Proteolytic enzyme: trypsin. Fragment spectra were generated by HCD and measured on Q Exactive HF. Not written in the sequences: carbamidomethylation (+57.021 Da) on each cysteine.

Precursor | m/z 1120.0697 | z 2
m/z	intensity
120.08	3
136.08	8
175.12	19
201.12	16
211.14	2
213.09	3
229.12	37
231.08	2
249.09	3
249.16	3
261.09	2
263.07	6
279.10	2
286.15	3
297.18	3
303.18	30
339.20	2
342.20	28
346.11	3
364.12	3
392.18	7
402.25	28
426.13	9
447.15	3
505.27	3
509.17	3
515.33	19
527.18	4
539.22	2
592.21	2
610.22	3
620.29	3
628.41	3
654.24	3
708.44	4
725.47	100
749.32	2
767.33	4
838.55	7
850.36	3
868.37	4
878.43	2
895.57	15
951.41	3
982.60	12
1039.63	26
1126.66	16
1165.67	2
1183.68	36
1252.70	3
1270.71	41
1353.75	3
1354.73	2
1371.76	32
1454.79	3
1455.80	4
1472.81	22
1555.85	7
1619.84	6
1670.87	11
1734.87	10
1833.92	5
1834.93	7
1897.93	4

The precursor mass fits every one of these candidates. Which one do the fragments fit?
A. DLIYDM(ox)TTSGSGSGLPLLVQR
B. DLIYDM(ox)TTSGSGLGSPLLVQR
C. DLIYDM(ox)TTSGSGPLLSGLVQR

DLIYDM(ox)TTSGSGSGLPLLVQR, option A. Ion matches (b and y): 24 for A, 22 for B and 20 for C.

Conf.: 0.99
Annotated peaks: immonium Y at 136.08; y(1) at 175.12; a(2) at 201.12; internal LP at 211.14; b(2) at 229.12; internal M(ox)T-H2O at 231.08; internal M(ox)T at 249.09; internal DM(ox) at 263.07; internal YD at 279.10; y(2)-NH3 at 286.15; y(2) at 303.18; b(3) at 342.20; internal DM(ox)T-H2O at 346.11; internal DM(ox)T at 364.12; internal IYD at 392.18; y(3) at 402.25; internal YDM(ox) at 426.13; b(4) at 505.27; y(4) at 515.33; internal YDM(ox)T at 527.18; internal IYDM(ox) at 539.22; b(5) at 620.29; y(5) at 628.41; y(6)-NH3 at 708.44; y(6) at 725.47; b(6)-H2O at 749.32; b(6) at 767.33; y(7) at 838.55; b(7)-H2O at 850.36; b(7) at 868.37; y(8) at 895.57; b(8)-H2O at 951.41; y(9) at 982.60; y(10) at 1039.63; y(11) at 1126.66; y(12)-H2O at 1165.67; y(12) at 1183.68; y(13)-H2O at 1252.70; y(13) at 1270.71; y(14)-H2O at 1353.75; y(14)-NH3 at 1354.73; y(14) at 1371.76; y(15)-H2O at 1454.79; y(15)-H2O+i at 1455.80; y(15) at 1472.81; y(16)-CH4SO at 1555.85; y(16) at 1619.84; y(17)-CH4SO at 1670.87; y(17) at 1734.87; y(18)-CH4SO at 1833.92; y(18)-CH4SO+i at 1834.93; y(18) at 1897.93